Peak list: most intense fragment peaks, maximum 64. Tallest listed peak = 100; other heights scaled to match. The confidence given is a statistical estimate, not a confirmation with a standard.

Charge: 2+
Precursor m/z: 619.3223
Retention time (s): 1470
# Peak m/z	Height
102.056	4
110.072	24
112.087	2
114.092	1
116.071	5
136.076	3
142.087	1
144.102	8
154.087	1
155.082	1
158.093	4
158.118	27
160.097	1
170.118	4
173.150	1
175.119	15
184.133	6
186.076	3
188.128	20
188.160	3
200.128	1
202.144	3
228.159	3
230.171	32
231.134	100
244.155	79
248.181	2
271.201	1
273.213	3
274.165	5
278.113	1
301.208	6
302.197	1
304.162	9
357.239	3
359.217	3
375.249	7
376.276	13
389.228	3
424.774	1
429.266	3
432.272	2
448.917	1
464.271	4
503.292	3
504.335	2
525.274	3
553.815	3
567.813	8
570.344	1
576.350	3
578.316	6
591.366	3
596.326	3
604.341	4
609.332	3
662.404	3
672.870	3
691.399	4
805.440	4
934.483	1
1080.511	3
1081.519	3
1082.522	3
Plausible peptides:
1) [TMT6plex]-AYNLNEER, 90%
Theoretical neutral mass: 1236.6302 Da; Precursor mass error: -0.1 ppm; Bonds covered: 7 of 7; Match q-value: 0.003; Species: Mus musculus; Observed mass: 1236.630 Da
Peak identities:
| m/z | ion |
|---|---|
| 102.056 | Imm-E |
| 112.087 | Imm-R-NH3 |
| 136.076 | Imm-Y |
| 158.093 | y1-NH3 |
| 175.119 | y1 |
| 230.171 | cleaved tag |
| 273.213 | a1 |
| 301.208 | b1 |
| 304.162 | y2 |
| 464.271 | b2 |
| 578.316 | b3 |
| 691.399 | b4 |
| 805.440 | b5 |
| 934.483 | b6 |

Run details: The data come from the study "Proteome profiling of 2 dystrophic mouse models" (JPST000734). Organism of origin: Mus musculus. Sample conditions: strain: C57BL/6 background; material: tibialis anterior muscle; health: mixed: healthy and Duchenne muscular dystrophy models; time: 80 weeks of age; multiplexed genotypes: wild type, mdx, mdx52 (3 mice each); fraction: IEF fraction 56. The sample was digested using trypsin. Tandem mass spectra were obtained on Q Exactive by means of HCD fragmentation.